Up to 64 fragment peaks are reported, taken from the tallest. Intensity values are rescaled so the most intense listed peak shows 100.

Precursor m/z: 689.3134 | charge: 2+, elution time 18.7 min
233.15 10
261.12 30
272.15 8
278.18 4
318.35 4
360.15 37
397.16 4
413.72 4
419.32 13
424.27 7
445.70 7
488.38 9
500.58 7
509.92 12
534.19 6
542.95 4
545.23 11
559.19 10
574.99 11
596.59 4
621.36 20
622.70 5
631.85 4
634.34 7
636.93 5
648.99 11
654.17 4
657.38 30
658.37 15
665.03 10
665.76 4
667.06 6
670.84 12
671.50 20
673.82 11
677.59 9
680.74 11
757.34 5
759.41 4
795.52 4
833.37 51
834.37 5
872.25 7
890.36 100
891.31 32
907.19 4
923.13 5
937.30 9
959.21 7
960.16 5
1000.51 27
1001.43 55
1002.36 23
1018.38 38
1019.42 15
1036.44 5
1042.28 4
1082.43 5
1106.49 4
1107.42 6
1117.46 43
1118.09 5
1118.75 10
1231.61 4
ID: M(ox)IVQGPDSDM(ox)PR
Estimated confidence: near certain
Molecular formula: C55H92N16O21S2 | Theoretical neutral mass: 1376.6064 Da | Intensity explained: 63% | Cleavages seen: 8 of 11 | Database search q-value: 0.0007 | From protein: Probable eukaryotic initiation factor 4A (Tb10.61.2130, Q388E8) | Position in protein: 333-344 | Protein's organism: Trypanosoma brucei
Assigned peaks:
* 233.15 = a2
* 261.12 = b2
* 272.15 = y2
* 360.15 = b3
* 419.32 = y3
* 445.70 = y8++
* 488.38 = b4
* 509.92 = y9++
* 534.19 = y4
* 545.23 = b5
* 559.19 = y10++
* 621.36 = y5
* 757.34 = b7
* 833.37 = y7
* 834.37 = y7 iso1
* 890.36 = y8
* 891.31 = y8 iso1
* 1001.43 = y9-NH3
* 1002.36 = y9-NH3 iso1
* 1018.38 = y9
* 1019.42 = y9 iso1
* 1106.49 = b10
* 1117.46 = y10

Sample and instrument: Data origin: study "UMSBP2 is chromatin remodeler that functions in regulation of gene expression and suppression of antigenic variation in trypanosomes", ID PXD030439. The sample is from Trypanosoma brucei. Proteins were digested with trypsin. Instrument used: LTQ Orbitrap. Fragmentation used: CID. Low-resolution MS/MS; allow 0.5 m/z on fragment masses.